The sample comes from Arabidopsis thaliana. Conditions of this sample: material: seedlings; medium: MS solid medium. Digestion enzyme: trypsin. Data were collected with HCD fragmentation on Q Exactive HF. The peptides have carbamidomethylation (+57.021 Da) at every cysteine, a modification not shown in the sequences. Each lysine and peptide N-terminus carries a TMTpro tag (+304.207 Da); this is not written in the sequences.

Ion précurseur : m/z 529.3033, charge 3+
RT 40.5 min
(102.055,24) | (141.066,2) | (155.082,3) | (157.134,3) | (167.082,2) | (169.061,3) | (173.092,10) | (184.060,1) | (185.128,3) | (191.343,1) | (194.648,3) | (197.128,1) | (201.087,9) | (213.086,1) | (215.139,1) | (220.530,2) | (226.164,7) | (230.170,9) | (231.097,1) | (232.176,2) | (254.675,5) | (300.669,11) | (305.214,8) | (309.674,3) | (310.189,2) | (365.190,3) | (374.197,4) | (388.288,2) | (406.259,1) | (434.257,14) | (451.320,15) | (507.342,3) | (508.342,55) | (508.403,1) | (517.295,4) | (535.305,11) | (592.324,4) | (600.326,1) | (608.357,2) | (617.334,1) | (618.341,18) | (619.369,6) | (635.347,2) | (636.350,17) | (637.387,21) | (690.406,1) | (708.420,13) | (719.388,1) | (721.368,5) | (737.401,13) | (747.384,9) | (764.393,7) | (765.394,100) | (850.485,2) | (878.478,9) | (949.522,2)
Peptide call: ETTEIAEGK
Match probability: 0.99
Lower-ranked matches: none found
Theoretical neutral mass: 1584.8856 Da | Share of listed intensity explained: 83% | Bond coverage: 8 of 8 | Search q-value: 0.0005 | Order not shown by the fragments: none
Assignments: 451.320: y1; 226.164: y1++; 508.342: y2; 254.675: y2++; 637.387: y3; 708.420: y4; 434.257: b1; 535.305: b2; 636.350: b3; 765.394: b4; 878.478: b5; 949.522: b6; 619.369: y3-H2O; 310.189: y3-H2O++; 690.406: y4-H2O; 517.295: b2-H2O; 618.341: b3-H2O; 747.384: b4-H2O; 406.259: a1; 608.357: a3; 737.401: a4; 850.485: a5; 157.134: int(IA-CO); 173.092: int(AE-CO); 185.128: int(IA); 201.087: int(AE); 213.086: int(TE-H2O); 231.097: int(TE); 102.055: Imm-E; 305.214: cleaved tag